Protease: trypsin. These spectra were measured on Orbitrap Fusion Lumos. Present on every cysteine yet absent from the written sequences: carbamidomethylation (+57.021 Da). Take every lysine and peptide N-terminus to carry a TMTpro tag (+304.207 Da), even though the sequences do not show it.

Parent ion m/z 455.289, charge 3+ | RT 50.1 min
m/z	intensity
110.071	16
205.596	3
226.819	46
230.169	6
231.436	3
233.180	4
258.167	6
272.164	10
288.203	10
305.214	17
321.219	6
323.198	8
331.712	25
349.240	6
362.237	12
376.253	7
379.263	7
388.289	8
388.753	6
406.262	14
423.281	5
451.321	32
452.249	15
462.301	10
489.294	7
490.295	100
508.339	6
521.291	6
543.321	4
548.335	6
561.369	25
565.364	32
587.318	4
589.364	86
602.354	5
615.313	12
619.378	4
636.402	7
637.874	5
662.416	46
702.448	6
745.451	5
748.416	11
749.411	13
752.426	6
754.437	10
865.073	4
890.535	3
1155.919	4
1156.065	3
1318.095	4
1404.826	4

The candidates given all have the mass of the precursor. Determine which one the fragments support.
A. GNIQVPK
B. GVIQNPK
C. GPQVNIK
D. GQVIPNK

Result: D, GQVIPNK. Matched b and y ion counts: 3 for A, 5 for B, 2 for C and 8 for D.

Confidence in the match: 98%
Peak annotations:
490.295  b2
589.364  b3
662.416  y3
565.364  y2
451.321  y1
561.369  a3
331.712  y3++
305.214  whole tag
362.237  b1
462.301  a2
323.198  y3-NH3++
702.448  b4
548.335  y2-NH3